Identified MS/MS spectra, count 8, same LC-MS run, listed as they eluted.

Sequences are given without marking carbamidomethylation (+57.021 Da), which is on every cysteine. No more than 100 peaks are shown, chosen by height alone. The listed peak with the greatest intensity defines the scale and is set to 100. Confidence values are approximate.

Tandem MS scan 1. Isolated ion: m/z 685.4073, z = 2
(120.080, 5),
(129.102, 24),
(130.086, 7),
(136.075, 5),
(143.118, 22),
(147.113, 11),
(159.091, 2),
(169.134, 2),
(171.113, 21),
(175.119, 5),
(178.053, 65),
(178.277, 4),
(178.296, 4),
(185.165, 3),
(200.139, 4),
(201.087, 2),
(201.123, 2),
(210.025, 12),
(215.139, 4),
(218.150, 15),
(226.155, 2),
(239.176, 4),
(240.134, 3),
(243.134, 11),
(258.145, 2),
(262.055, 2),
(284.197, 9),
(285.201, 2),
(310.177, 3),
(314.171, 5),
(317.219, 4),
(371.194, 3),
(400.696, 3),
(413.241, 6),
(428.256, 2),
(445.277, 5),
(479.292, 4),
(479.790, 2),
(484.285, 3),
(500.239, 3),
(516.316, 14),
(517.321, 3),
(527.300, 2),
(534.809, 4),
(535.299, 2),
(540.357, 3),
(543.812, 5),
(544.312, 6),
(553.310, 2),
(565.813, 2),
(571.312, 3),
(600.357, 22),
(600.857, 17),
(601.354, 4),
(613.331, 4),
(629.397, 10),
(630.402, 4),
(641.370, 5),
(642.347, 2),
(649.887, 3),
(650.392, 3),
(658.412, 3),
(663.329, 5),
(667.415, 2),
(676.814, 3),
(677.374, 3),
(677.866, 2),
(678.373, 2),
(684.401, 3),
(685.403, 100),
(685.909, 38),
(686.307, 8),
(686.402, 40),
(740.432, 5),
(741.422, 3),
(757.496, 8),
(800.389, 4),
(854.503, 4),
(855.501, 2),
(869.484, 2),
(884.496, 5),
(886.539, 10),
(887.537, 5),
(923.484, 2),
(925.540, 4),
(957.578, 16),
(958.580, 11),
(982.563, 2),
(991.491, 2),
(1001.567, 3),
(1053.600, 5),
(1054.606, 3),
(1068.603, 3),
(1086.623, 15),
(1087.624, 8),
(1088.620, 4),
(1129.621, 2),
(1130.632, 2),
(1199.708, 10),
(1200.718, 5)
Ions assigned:
147.113: y1
218.150: y2
317.219: y3
445.277: y4
516.316: y5
629.397: y6
757.496: y7
886.539: y8
957.578: y9
479.292: y9^2
1086.623: y10
543.812: y10^2
1199.708: y11
600.357: y11^2
649.887: y12^2
171.113: b2
284.197: b3
413.241: b4
484.285: b5
613.331: b6
741.422: b7
854.503: b8
925.540: b9
1053.600: b10
527.300: b10^2
129.102: y1-H2O
130.086: y1-NH3
200.139: y2-H2O
201.123: y2-NH3
428.256: y4-NH3
1068.603: y10-H2O
534.809: y10-H2O^2
535.299: y10-NH3^2
641.370: y12-NH3^2
143.118: a2
201.087: internal EA
215.139: internal IE-CO
240.134: internal EK-H2O
243.134: internal IE
258.145: internal EK
314.171: internal IEA
285.201: b3 M+1
479.790: y9^2 M+1
517.321: y5 M+1
544.312: y10^2 M+1
600.857: y11^2 M+1
601.354: y11^2 M+2
630.402: y6 M+1
650.392: y12^2 M+1
855.501: b8 M+1
887.537: y8 M+1
958.580: y9 M+1
1054.606: b10 M+1
1087.624: y10 M+1
1088.620: y10 M+2
1200.718: y11 M+1
Top hit: AVIEAEKIAQVAK
Estimated confidence: very strong
Modifications: none; Chemical formula: C61H108N16O19; Monoisotopic mass: 1368.7977 Da; Cleavages seen: 12 of 12

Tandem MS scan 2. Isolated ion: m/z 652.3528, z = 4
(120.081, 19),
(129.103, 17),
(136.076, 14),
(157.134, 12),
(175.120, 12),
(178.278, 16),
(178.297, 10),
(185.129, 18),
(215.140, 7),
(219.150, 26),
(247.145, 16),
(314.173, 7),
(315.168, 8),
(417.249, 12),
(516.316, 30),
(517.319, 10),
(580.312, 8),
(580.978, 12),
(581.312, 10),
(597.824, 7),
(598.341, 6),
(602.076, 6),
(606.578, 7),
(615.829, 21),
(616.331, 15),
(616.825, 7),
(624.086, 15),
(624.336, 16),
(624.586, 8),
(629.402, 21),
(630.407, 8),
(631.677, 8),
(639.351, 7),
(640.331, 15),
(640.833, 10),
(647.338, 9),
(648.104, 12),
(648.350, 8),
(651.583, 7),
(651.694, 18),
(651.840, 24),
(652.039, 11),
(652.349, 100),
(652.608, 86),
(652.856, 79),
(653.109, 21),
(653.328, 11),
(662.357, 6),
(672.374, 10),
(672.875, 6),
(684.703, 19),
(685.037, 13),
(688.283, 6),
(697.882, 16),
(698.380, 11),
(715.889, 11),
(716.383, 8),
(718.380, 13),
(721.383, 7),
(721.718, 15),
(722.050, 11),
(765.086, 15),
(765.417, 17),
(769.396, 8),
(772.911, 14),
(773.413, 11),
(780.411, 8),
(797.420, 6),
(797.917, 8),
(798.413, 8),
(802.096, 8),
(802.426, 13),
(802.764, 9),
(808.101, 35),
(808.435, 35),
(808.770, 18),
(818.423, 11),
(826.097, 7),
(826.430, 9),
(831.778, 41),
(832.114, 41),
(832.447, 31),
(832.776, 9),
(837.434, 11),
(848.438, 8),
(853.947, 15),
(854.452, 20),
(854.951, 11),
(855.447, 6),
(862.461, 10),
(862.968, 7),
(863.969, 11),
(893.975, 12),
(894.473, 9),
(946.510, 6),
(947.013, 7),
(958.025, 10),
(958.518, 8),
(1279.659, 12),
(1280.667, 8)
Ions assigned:
175.120: y1
580.312: y9^2
615.829: y10^2
672.374: y11^2
715.889: y12^2
772.911: y13^2
837.434: y14^2
893.975: y15^2
958.025: y16^2
684.703: y17^3
765.086: y19^3
808.101: y20^3
831.778: y21^3
624.086: y21^4
185.129: b2
314.173: b3
780.411: b14-NH3^2
157.134: a2
648.104: precursor-NH3^4
315.168: internal NSL
616.331: y10^2 M+1
624.336: y21^4 M+1
624.586: y21^4 M+2
648.350: precursor-NH3^4 M+1
672.875: y11^2 M+1
685.037: y17^3 M+1
765.417: y19^3 M+1
773.413: y13^2 M+1
808.435: y20^3 M+1
808.770: y20^3 M+2
832.114: y21^3 M+1
832.447: y21^3 M+2
832.776: y21^3 M+3
894.473: y15^2 M+1
Top hit: IAELQHKLENSLAELEQLRESR
Estimated confidence: very strong
Modifications: none; Chemical formula: C111H188N34O38; Monoisotopic mass: 2605.3824 Da; Cleavages seen: 13 of 21

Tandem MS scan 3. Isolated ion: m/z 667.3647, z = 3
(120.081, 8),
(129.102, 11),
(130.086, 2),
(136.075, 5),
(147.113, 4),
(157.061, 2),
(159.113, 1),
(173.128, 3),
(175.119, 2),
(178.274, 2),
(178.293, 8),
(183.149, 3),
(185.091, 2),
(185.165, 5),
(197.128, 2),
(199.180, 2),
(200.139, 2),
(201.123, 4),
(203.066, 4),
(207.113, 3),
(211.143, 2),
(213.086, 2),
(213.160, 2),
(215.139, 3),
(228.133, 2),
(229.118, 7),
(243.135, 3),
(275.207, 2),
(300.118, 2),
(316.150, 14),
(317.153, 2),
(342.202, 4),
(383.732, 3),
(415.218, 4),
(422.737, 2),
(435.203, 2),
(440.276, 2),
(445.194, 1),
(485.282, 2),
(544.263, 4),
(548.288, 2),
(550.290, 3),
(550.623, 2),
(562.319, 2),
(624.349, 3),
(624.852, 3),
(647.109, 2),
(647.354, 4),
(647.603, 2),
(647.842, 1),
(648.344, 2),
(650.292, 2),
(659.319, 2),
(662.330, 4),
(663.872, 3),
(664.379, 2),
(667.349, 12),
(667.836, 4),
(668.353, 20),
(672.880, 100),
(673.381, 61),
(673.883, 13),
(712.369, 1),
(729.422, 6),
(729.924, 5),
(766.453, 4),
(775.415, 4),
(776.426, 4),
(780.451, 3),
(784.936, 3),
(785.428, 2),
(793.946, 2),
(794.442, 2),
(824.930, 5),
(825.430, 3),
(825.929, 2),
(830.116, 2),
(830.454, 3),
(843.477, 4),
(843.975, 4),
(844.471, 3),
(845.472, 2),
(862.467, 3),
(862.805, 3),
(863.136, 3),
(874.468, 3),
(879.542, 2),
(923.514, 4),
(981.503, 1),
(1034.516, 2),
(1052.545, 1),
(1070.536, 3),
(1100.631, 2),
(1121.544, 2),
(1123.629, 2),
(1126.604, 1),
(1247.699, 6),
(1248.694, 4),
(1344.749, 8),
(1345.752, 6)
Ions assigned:
147.113: y1
435.203: y4
548.288: y5
662.330: y6
775.415: y7
874.468: y8
1034.516: y9
1121.544: y10
485.282: b4
766.453: b7
383.732: b7^2
879.542: b8
440.276: b8^2
1126.604: b10
129.102: y1-H2O
130.086: y1-NH3
Top hit: SRLQPIALSCVLNIGACK
Estimated confidence: strong
Modifications: only the fixed ones; Chemical formula: C85H150N26O25S2; Monoisotopic mass: 1999.0707 Da; Cleavages seen: 10 of 17
Likely co-fragmented peptide: SDIVEIPPELQFSSIAKK [z=3] - b2 203.066, y2 275.207, b3 316.150, b4 415.218, b5 544.263, y11 1247.699, y12 1344.749

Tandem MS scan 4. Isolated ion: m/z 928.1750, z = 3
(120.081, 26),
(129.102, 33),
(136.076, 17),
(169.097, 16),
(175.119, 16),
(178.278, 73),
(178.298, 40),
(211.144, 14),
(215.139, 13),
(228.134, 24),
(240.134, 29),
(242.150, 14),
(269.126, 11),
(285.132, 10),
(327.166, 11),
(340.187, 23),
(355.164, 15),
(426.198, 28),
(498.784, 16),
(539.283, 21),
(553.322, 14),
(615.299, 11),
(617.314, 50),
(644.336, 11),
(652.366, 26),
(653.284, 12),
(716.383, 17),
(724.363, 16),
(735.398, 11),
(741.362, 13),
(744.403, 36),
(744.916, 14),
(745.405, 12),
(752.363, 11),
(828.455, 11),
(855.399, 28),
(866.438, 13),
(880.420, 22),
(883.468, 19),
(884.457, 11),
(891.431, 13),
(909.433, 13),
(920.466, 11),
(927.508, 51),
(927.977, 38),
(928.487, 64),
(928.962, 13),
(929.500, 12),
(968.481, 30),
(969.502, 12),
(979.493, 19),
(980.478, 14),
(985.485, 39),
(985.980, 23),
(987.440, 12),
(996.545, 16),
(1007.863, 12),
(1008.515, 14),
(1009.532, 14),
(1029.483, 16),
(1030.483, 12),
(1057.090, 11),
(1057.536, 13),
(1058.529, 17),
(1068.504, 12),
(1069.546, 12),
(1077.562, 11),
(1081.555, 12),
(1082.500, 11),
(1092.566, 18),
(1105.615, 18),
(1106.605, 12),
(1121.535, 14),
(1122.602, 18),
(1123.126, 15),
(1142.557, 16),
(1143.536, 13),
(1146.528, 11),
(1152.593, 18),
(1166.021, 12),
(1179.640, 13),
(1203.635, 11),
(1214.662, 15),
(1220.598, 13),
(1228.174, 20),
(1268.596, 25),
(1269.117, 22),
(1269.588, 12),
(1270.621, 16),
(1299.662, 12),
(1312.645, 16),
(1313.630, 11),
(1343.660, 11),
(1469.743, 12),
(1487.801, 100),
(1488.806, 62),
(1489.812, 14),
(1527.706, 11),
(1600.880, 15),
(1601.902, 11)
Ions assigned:
1105.615: y9
553.322: y9^2
652.366: y11^2
1487.801: y13
744.403: y13^2
1600.880: y14
1057.090: y19^2
1122.602: y20^2
1214.662: y22^2
355.164: b4
426.198: b5
539.283: b6
741.362: b8
1069.546: b11
129.102: y1-H2O
735.398: y13-H2O^2
327.166: a4
240.134: internal PAA
136.076: immonium Y
1488.806: y13 M+1
1489.812: y13 M+2
Top hit: ADPAALMASLQLLPSPTPNLEIKYTK
Estimated confidence: strong
Modifications: none; Chemical formula: C126H208N30O38S; Monoisotopic mass: 2781.4987 Da; Cleavages seen: 10 of 25

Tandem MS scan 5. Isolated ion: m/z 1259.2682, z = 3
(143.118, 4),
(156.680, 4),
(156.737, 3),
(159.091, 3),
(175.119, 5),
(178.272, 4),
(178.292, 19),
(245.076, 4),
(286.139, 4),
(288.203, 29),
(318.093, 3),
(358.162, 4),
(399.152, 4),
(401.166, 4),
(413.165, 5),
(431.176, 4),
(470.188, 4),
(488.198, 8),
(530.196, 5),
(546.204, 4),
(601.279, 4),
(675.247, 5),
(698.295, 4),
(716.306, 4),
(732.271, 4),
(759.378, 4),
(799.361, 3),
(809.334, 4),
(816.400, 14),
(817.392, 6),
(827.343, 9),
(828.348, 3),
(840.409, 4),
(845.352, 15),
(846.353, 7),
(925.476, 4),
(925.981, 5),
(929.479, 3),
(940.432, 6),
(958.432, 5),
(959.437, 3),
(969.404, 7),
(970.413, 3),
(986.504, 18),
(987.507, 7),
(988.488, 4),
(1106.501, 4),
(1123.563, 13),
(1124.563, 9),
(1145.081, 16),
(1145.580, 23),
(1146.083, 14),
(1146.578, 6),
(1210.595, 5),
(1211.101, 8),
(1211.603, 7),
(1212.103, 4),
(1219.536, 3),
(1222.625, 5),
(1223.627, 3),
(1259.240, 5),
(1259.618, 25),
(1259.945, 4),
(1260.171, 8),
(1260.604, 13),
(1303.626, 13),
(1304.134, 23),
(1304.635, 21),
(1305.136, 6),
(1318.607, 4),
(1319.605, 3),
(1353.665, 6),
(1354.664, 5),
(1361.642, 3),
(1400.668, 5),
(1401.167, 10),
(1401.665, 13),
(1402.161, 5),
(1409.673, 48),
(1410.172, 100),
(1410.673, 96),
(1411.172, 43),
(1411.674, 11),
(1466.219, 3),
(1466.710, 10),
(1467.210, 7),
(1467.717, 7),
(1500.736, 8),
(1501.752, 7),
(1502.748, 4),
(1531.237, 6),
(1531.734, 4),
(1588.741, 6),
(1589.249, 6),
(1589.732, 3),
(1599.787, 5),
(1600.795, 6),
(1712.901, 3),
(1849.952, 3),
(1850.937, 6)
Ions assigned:
175.119: y1
288.203: y2
759.378: y6
816.400: y7
929.479: y8
986.504: y9
1123.563: y10
1222.625: y11
1353.665: y12
1500.736: y13
1599.787: y14
1712.901: y15
1849.952: y16
925.476: y16^2
1145.081: y20^2
1210.595: y21^2
1303.626: y23^2
1409.673: y25^2
1466.219: y26^2
286.139: b3
401.166: b4
488.198: b5
601.279: b6
716.306: b7
845.352: b8
958.432: b9
799.361: y7-NH3
1400.668: y25-H2O^2
1401.167: y25-NH3^2
470.188: b5-H2O
698.295: b7-H2O
827.343: b8-H2O
940.432: b9-H2O
1318.607: b24-NH3^2
143.118: a2
245.076: internal DE
318.093: internal DDS
358.162: internal LDE
399.152: internal PDGE
431.176: internal IDDS
828.348: b8-H2O M+1
846.353: b8 M+1
925.981: y16^2 M+1
959.437: b9 M+1
987.507: y9 M+1
1124.563: y10 M+1
1145.580: y20^2 M+1
1146.083: y20^2 M+2
1146.578: y20^2 M+3
1211.101: y21^2 M+1
1211.603: y21^2 M+2
1212.103: y21^2 M+3
1223.627: y11 M+1
1304.134: y23^2 M+1
1304.635: y23^2 M+2
1305.136: y23^2 M+3
1354.664: y12 M+1
1401.665: y25-NH3^2 M+1
1402.161: y25-NH3^2 M+2
1410.172: y25^2 M+1
1410.673: y25^2 M+2
1411.172: y25^2 M+3
1466.710: y26^2 M+1
1467.210: y26^2 M+2
1467.717: y26^2 M+3
1600.795: y14 M+1
Top hit: GIDDSLDEIPDGEMPQVDHLVFMVHGIGPVCDLR
Estimated confidence: very strong
Modifications: only the fixed ones; Chemical formula: C163H255N43O54S3; Monoisotopic mass: 3774.7692 Da; Cleavages seen: 23 of 33

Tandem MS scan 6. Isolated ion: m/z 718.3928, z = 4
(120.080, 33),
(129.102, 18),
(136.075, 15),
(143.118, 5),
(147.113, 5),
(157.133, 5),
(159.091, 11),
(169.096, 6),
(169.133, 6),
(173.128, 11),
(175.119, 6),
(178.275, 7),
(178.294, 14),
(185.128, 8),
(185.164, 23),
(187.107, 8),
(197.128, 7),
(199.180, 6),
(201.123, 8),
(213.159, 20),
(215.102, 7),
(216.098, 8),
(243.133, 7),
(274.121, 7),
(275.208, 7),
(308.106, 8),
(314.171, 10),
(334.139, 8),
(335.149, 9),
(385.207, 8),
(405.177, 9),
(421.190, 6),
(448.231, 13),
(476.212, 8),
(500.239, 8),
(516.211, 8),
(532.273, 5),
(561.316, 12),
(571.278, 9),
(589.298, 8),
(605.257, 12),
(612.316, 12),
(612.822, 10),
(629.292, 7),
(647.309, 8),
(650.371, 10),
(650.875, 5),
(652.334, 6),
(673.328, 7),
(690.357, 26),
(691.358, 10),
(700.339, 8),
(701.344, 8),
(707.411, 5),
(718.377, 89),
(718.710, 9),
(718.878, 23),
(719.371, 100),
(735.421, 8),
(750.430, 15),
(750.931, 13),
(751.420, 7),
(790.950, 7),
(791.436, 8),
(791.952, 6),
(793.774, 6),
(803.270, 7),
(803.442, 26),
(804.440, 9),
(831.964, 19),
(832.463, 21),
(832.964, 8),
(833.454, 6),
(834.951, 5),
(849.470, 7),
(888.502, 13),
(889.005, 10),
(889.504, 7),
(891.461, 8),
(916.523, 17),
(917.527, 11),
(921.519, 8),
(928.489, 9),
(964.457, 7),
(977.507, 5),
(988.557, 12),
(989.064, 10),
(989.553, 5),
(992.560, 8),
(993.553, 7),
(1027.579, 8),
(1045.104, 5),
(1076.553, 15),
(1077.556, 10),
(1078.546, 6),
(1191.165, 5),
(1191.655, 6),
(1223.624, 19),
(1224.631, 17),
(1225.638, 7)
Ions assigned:
147.113: y1
275.208: y2
1027.579: y8
650.371: y11^2
750.430: y13^2
831.964: y14^2
888.502: y15^2
988.557: y17^2
1045.104: y18^2
216.098: b2
129.102: y1-H2O
187.107: y3-NH3^2
964.457: b9-H2O
120.080: immonium F
136.075: immonium Y
159.091: immonium W
650.875: y11^2 M+1
750.931: y13^2 M+1
832.463: y14^2 M+1
832.964: y14^2 M+2
889.005: y15^2 M+1
889.504: y15^2 M+2
989.064: y17^2 M+1
Top hit: NTFQSGFLSILYSIGSKPLQIWDKK
Estimated confidence: strong
Modifications: none; Chemical formula: C135H208N32O37; Monoisotopic mass: 2869.5378 Da; Cleavages seen: 10 of 24

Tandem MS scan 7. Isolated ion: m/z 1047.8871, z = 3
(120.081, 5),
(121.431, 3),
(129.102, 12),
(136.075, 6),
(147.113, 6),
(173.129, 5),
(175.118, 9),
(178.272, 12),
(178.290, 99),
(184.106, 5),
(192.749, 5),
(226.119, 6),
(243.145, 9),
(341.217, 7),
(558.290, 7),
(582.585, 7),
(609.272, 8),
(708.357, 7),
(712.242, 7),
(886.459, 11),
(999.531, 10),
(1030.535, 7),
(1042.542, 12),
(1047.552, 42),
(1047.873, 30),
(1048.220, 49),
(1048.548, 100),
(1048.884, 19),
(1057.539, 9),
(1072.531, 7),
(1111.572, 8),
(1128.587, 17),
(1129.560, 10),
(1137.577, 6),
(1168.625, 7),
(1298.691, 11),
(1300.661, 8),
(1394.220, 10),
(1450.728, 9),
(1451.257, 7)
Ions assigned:
147.113: y1
609.272: y5
1057.539: y9
1128.587: y10
1298.691: y12
243.145: b2
558.290: b5
886.459: b8
999.531: b9
1111.572: b22^2
129.102: y1-H2O
226.119: b2-NH3
120.081: immonium F
Top hit: NKLSDQTVLFQGAGEAALGIAHLVVMAMEK
Estimated confidence: strong
Modifications: none; Chemical formula: C138H229N37O42S2; Monoisotopic mass: 3140.6362 Da; Cleavages seen: 10 of 29

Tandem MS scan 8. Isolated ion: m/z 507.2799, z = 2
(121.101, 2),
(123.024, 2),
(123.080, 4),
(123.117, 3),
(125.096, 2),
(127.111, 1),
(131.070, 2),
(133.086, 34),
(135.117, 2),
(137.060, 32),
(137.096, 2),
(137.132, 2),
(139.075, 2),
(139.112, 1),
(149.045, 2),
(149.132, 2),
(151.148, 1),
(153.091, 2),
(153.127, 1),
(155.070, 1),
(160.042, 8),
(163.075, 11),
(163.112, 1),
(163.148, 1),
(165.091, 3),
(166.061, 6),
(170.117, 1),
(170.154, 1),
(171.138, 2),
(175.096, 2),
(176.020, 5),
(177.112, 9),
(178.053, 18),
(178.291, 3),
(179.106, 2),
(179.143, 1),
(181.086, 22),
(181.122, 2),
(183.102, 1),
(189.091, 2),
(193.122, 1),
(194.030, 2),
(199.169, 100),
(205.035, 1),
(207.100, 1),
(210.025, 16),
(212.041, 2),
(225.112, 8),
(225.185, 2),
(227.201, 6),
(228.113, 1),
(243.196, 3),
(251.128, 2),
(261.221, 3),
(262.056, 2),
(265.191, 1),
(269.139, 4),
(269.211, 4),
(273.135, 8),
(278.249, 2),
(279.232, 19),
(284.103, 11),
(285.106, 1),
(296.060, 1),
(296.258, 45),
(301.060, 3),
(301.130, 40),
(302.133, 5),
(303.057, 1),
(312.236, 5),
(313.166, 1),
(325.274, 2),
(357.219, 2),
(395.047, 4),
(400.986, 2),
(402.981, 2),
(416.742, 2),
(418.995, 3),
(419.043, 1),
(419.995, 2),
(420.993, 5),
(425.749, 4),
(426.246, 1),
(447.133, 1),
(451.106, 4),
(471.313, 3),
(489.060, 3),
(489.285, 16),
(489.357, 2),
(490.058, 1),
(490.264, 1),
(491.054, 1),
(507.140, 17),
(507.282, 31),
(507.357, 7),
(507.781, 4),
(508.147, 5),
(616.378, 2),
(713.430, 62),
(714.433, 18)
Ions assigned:
616.378: y6
713.430: y7
357.219: y7^2
425.749: y8^2
301.130: b2
416.742: y8-H2O^2
273.135: a2
507.282: precursor^2
302.133: b2 M+1
426.246: y8^2 M+1
507.781: precursor^2 M+1
714.433: y7 M+1
Top hit: YHPGTVALR
Estimated confidence: strong
Modifications: none; Chemical formula: C46H72N14O12; Monoisotopic mass: 1012.5454 Da; Cleavages seen: 3 of 8

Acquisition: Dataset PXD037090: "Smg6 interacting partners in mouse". Source organism: Mus musculus. The sample: material: chromatoid body from testis; genotype: Smg6 germ-cell conditional knockout (Ngn3-Cre); extract: DDX4 immunoprecipitation (chromatoid body isolation). Protease used: trypsin. Acquisition: HCD on LTQ Orbitrap Elite.